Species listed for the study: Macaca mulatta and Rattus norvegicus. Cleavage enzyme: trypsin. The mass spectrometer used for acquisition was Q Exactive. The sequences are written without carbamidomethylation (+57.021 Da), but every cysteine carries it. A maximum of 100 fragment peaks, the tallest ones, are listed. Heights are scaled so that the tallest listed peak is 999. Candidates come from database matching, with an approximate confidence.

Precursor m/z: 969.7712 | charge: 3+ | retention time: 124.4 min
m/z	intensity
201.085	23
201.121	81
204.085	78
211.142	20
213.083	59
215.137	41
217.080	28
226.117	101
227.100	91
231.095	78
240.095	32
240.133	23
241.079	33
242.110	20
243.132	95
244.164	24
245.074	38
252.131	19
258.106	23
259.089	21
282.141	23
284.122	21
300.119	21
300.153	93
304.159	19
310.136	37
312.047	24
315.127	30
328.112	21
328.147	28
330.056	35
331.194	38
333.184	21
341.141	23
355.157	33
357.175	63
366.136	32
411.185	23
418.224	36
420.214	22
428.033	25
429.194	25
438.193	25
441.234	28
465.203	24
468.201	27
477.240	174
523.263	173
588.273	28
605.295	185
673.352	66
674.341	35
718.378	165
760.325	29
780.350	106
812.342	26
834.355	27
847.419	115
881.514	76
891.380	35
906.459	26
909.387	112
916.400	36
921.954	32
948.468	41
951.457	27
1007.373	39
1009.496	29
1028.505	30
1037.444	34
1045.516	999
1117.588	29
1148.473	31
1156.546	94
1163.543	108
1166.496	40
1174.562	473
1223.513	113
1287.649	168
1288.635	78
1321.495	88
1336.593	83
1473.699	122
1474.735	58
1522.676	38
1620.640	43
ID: GPAEGAS[+79.9663]DLEQEGLGEIEPTEIQGSSAR
Match confidence: 0.99
Mods: phosphorylation on S7
Elemental formula: C116H188N33O52P
Intensity explained: 74%
Bonds covered: 15 of 27
Residues the ladder does not order: G1-A3, G5-E10, Q11-G13, G15-E16, S26-R28
Fragment ions:
1045.516 y10
1174.562 y11
605.295 y6
477.240 y5
523.263 y10(2+)
1287.649 y12
718.378 y7
1473.699 y14
847.419 y8
1223.513 b13-H3PO4
909.387 b10-H3PO4
780.350 b9-H3PO4
226.117 b3
243.132 LE internal
1156.546 y11-H2O
300.153 EGL internal
227.100 EP internal
1321.495 b13
1336.593 b14-H3PO4
231.095 TE internal
357.175 EGLG internal
1620.640 b16
215.137 LE-CO internal
948.468 y9
1166.496 b12-H3PO4
1007.373 b10
1522.676 b16-H3PO4
310.136 EPT-H2O internal
1037.444 b11-H3PO4
355.157 b4
240.095 EQ-H2O internal
1028.505 y10-NH3
315.127 QEG internal
328.147 EPT internal
588.273 y6-NH3
441.234 IEPT internal
429.194 GEIE internal
465.203 b6-H2O
282.141 EGL-H2O internal
201.085 AE internal
258.106 EQ internal
420.214 y4
333.184 y3